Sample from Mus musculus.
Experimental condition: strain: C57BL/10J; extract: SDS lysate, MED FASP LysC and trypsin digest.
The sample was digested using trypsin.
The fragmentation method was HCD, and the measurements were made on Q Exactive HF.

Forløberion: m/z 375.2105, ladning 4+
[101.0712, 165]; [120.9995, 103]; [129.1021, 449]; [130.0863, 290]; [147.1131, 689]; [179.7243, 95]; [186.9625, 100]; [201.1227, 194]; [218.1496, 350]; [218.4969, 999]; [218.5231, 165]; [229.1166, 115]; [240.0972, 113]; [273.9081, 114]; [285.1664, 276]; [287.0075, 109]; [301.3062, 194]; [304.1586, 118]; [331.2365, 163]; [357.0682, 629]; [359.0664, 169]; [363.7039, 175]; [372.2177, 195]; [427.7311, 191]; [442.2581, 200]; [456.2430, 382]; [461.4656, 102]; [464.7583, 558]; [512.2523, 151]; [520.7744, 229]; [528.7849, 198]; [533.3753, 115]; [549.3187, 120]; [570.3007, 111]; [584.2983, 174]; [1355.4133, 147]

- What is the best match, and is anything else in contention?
  RQVGREQGQQLAK [99%]

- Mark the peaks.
  - y1, 147.11
- y2, 218.15
- y3, 331.24
- b2, 285.17
- b6(2+), 363.70
- b7(2+), 427.73
- b8(2+), 456.24
- b10(2+), 584.30
- y1-H2O, 129.10
- y1-NH3, 130.09
- y2-NH3, 201.12
- y4-NH3, 442.26
- y9-NH3(2+), 520.77
- Q immonium, 101.07